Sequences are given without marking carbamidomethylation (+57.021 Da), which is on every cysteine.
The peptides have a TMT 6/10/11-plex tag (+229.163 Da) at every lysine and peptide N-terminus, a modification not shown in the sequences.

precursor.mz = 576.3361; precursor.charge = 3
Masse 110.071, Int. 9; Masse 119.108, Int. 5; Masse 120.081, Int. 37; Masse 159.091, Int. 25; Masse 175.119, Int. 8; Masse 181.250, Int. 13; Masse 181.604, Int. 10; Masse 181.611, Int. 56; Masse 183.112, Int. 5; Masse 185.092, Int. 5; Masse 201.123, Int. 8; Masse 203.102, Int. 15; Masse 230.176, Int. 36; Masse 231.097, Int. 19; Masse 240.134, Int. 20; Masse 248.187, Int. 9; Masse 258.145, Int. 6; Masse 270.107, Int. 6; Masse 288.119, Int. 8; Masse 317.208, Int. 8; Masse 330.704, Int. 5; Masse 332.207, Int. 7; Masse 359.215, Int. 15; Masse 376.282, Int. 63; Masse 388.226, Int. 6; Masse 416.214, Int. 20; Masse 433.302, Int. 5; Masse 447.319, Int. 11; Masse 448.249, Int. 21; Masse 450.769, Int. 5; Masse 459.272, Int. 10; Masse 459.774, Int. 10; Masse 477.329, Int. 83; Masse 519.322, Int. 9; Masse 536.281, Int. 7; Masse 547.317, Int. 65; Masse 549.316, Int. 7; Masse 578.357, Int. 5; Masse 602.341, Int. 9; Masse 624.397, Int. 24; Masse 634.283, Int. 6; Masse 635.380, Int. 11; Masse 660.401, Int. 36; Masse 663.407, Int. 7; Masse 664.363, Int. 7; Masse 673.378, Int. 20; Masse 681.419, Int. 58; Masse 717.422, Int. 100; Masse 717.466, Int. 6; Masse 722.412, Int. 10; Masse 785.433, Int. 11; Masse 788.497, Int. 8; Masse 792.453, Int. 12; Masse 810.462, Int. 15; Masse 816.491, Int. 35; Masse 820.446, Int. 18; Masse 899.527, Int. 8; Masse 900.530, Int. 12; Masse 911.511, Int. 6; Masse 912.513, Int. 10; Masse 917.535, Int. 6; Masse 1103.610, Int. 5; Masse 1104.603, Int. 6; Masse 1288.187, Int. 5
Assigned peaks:
mz,ion
120.081,imm. F
201.123,VT internal
258.145,GVT internal
288.119,TEG internal
317.208,b1
332.207,y4-H2O²⁺
376.282,y1
448.249,b2
477.329,y2
519.322,a3
547.317,b3
624.397,y3
660.401,b4
663.407,y4-H2O
681.419,y4
717.422,b5
788.497,a6
792.453,y5-H2O
810.462,y5
816.491,b6
899.527,b7-H2O
911.511,y6
917.535,b7
1103.610,b9
Candidate: SMVIGVTEGFTK
Probability correct: 0.99
Next best: none found
Theoretical neutral mass: 1725.9741 Da
Precursor error: +7.2 ppm
Explained intensity: 57%
Bond coverage: 11 of 11
Cleavage: one end was not made by the enzyme
Residues the ladder does not order: none

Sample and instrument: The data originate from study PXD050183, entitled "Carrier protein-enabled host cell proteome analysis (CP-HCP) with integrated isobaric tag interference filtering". The sample originates from Escherichia coli. Sample conditions: strain: DH5-alpha; material: cell lysate digest; medium: LB broth. Enzymatic digestion was performed using trypsin. Spectra from Orbitrap Fusion, fragmentation method HCD.